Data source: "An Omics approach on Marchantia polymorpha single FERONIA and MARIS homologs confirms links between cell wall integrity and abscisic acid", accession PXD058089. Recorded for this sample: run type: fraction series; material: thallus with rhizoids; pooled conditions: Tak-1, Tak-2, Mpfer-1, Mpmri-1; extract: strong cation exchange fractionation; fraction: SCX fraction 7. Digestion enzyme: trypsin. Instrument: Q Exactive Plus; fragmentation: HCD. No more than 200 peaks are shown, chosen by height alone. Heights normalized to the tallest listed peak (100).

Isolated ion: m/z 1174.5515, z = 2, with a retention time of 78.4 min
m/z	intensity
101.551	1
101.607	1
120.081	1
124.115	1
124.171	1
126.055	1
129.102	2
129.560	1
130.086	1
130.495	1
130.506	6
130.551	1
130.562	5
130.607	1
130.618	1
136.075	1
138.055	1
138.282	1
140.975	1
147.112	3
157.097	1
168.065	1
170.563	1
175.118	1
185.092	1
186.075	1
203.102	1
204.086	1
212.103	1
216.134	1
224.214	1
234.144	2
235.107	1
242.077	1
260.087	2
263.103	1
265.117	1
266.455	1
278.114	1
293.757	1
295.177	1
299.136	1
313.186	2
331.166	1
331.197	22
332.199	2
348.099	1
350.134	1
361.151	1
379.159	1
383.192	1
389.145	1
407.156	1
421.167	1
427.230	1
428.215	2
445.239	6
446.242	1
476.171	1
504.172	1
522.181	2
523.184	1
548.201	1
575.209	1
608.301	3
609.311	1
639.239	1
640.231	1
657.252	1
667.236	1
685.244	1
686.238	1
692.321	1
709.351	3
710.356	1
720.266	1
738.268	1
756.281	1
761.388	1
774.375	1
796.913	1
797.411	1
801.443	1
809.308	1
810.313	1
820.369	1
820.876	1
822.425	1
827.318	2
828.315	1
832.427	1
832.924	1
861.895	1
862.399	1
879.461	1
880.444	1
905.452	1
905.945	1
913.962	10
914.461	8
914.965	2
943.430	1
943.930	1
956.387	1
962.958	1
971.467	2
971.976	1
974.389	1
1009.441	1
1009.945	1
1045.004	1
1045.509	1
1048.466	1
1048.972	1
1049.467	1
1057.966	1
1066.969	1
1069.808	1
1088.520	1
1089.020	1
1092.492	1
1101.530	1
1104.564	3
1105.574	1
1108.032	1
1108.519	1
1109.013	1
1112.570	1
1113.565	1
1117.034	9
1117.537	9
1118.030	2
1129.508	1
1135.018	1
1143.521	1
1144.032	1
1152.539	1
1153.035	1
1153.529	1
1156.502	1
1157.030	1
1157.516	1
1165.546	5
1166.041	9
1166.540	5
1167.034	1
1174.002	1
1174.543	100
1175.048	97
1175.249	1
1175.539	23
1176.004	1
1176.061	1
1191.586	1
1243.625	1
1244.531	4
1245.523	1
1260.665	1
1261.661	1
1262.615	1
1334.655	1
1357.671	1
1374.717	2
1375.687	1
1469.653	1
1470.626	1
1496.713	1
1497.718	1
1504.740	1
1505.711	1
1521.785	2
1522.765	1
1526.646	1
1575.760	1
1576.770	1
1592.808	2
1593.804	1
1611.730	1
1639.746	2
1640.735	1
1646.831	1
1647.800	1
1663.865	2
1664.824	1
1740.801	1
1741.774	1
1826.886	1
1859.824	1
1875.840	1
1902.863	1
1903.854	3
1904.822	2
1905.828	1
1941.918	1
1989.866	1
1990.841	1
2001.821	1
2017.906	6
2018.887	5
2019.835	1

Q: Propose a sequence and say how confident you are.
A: {"DGSFDYAAFNRPQGLTYNPSK": "99%"}

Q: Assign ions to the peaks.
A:
1174.543	parent++
1175.048	parent++ 13C
331.197	y3+
913.962	y16++
1117.537	y20++ 13C
1166.041	parent-NH3++
1117.034	y20++
914.461	y16++ 13C
445.239	y4+
2017.906	b18+
1166.540	parent-NH3++ 13C
1165.546	parent-H2O++
1244.531	b11+
1903.854	b17+
1104.564	y10+
709.351	y6+
608.301	y5+
147.112	y1+
234.144	y2+
1639.746	b15+
1592.808	y14+
1521.785	y13+
313.186	y3-H2O+
428.215	y4-NH3+
1374.717	y12+
522.181	b5+
1118.030	y20++ 13C2
129.102	y1-H2O+
260.087	b3+
1663.865	y15+
332.199	y3+ 13C
827.318	b8+
914.965	y16++ 13C2
971.467	y17++
120.081	Imm-F
756.281	b7+
1593.804	y14+ 13C
832.427	y15++
879.461	y8+
1260.665	y11+
1469.653	b13+
796.913	y14++
1740.801	b16+
1105.574	y10+ 13C
1357.671	y12-NH3+
1108.519	y20-NH3++
797.411	y14++ 13C
136.075	Imm-Y
1088.520	y19++
1167.034	parent-NH3++ 13C2
427.230	y4-H2O+
1504.740	y13-NH3+
685.244	b6+
738.268	b7-H2O+
216.134	y2-H2O+
809.308	b8-H2O+
389.145	b4-H2O+
212.103	internal NP
350.134	internal SFD
130.086	y1-NH3+
832.924	y15++ 13C
504.172	b5-H2O+
185.092	internal PS
1045.509	y18++ 13C
1089.020	y19++ 13C
667.236	b6-H2O+
1826.886	y16+
1045.004	y18++
1261.661	y11+ 13C
446.242	y4+ 13C
971.976	y17++ 13C
407.156	b4+
710.356	y6+ 13C
379.159	a4+
1243.625	y11-NH3+
1009.441	b18++
1108.032	y20-H2O++
1646.831	y15-NH3+
242.077	b3-H2O+
861.895	b16-H2O++
761.388	y13++
974.389	b9+
905.452	y16-NH3++
157.097	internal PS-CO
692.321	y6-NH3+
862.399	b16-H2O++ 13C
943.430	b17-H2O++
943.930	b17-H2O++ 13C
828.315	b8+ 13C
1941.918	y17+
1109.013	y20-NH3++ 13C
657.252	a6+
1526.646	b14+
235.107	internal SF
820.369	b15++
1092.492	b20-H2O++
278.114	internal YN
820.876	b15++ 13C
1009.945	b18++ 13C
1057.966	b19++
962.958	y17-NH3++
956.387	b9-H2O+
523.184	b5+ 13C
810.313	b8-H2O+ 13C
822.425	y7+
265.117	internal TY
299.136	internal NPS
263.103	internal FD

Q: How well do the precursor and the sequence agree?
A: The mass error is +0.6 ppm, as the calculated m/z is 1174.5507.

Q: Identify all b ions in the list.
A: b3, b4, b5, b6, b7, b8, b9, b11, b13, b14, b15, b16, b17, b18 and b19.

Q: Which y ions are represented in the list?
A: y1, y2, y3, y4, y5, y6, y7, y8, y10, y11, y12, y13, y14, y15, y16, y17, y18, y19 and y20.